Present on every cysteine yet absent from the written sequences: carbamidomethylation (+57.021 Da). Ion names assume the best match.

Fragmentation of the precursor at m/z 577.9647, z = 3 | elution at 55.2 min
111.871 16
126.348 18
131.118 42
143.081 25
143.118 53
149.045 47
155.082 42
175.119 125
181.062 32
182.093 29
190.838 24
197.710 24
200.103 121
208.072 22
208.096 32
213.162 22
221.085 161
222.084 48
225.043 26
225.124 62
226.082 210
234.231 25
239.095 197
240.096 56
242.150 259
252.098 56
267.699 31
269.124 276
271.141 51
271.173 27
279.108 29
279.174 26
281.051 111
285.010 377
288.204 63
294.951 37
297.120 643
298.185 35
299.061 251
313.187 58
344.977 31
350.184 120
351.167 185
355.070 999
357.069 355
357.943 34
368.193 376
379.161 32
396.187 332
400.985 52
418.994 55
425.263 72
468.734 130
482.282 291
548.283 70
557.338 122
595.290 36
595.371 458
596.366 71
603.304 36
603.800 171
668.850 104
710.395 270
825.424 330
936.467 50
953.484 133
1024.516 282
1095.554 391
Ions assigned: b3 at 297.120 | y5 at 595.371 | y10 at 1095.554 | a4 at 368.193 | b4 at 396.187 | y7 at 825.424 | y4 at 482.282 | y9 at 1024.516 | a3 at 269.124 | y6 at 710.395 | internal LQ at 242.150 | b2 at 226.082 | y11-NH3(2+) at 603.800 | y8 at 953.484 | y8-NH3(2+) at 468.734 | y1 at 175.119 | internal QA at 200.103 | y12(2+) at 668.850 | y3 at 425.263 | y10(2+) at 548.283 | y2 at 288.204 | internal LQA at 313.187 | internal QAA at 271.141 | y8-NH3 at 936.467 | y11-H2O(2+) at 603.304 | y5(2+) at 298.185 | b4-NH3 at 379.161 | b3-H2O at 279.108 | y2-NH3 at 271.173 | internal AA at 143.081 | b2-H2O at 208.072 | internal VL at 213.162
Possible identities:
1) [-17.0265]-QNAVLQAAQDDLGHLR - 99%
Mods: cyclisation to pyroglutamate on the N-terminus
Calculated monoisotopic mass: 1730.8700 Da
Source protein: Rab GTPase-binding effector protein 1 (RABEP1, Q15276)
Protein's organism: Homo sapiens
Observed mass: 1730.872 Da
Stretches of unproven order: Q1-N2, L5-Q6

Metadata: Sampled organism(s): Homo sapiens. For digestion, trypsin was used. MS2 fragmentation method: HCD.